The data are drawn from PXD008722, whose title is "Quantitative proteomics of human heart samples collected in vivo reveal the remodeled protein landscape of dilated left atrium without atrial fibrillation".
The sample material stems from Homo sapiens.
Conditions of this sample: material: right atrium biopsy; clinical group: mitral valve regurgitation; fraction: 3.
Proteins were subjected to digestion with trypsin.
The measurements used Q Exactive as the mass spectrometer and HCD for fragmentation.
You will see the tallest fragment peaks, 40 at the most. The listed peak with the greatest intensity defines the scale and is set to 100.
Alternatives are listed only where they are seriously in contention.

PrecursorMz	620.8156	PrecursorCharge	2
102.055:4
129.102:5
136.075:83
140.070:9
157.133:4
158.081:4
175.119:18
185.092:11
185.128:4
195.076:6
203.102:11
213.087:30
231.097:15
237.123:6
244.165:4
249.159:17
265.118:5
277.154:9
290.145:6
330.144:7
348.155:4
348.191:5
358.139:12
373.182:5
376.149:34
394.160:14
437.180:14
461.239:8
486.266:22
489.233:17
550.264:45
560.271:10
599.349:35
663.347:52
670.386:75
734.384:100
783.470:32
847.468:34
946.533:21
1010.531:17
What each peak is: 175.119 y1 +R | 290.145 y2 +D | 437.180 y3 +M(ox) | 550.264 y4 +L | 663.347 y5 +I | 734.384 y6 +A | 847.468 y7 +L | 1010.531 y8 +Y | 231.097 b2 +ET | 394.160 b3 +Y | 373.182 y3-CH4SO | 486.266 y4-CH4SO | 599.349 y5-CH4SO | 670.386 y6-CH4SO | 783.470 y7-CH4SO | 946.533 y8-CH4SO | 213.087 b2-H2O | 376.149 b3-H2O | 489.233 b4-H2O | 560.271 b5-H2O | 102.055 a1 | 203.102 a2 | 157.133 int LA-CO | 185.128 int LA | 237.123 int TY-CO | 249.159 int YL-CO | 265.118 int TY | 277.154 int YL | 348.191 int YLA | 136.075 immonium Y
Possible identities:
  ETYLAILM(ox)DR, probability 99%
Formula: C54H89N13O18S | Calculated mass: 1239.6169 Da | Precursor error: -0.2 ppm | Share of listed intensity explained: 91% | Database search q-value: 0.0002 | Organism: Homo sapiens | Measured neutral mass: 1239.617 Da | Stretches of unproven order: E1-T2